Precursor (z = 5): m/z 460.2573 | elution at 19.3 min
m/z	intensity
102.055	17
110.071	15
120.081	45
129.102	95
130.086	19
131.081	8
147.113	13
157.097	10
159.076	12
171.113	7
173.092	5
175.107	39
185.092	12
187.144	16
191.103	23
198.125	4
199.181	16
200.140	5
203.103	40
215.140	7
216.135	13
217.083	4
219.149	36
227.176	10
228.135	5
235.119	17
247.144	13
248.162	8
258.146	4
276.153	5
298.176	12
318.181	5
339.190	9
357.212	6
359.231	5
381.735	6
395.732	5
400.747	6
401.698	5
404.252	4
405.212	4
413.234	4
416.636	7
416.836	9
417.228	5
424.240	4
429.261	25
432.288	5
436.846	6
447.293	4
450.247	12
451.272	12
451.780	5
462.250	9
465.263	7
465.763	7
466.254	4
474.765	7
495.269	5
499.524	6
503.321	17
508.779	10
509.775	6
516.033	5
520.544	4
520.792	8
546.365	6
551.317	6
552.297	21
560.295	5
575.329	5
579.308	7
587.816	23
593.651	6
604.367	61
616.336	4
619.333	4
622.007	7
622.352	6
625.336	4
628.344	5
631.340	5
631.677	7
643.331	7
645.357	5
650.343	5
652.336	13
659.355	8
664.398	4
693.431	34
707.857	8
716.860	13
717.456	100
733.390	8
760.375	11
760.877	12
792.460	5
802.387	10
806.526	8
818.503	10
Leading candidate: SKPHLNIGTIGHVDHGKTTLTA
Confidence: 65%
Other contenders: n/a
Neutral mass: 2296.250 Da
Fragment assignments:
m/z 191.103: y2 +TA
m/z 417.228: y20^5
m/z 216.135: b2 +SK
m/z 157.097: b3++ +P
m/z 450.247: b4 +H
m/z 339.190: b6++ +LN
m/z 395.732: b7++ +I
m/z 424.240: b8++ +G
m/z 474.765: b9++ +T
m/z 628.344: b12++ +IGH
m/z 631.677: b18+++
m/z 173.092: y2-H2O
m/z 198.125: b2-H2O
m/z 659.355: b6-H2O
m/z 465.763: b9-H2O++
m/z 466.254: b9-NH3++
m/z 110.071: imm(H)

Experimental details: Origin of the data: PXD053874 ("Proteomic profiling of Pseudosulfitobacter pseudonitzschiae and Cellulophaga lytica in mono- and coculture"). The study covers Cellulophaga lytica and Pseudosulfitobacter pseudonitzschiae. Sample details: material: cells from agar colonies; medium: RMAR agar (1.2% agar). The sample was digested using trypsin. Instrument and fragmentation method: Orbitrap Exploris 480, HCD.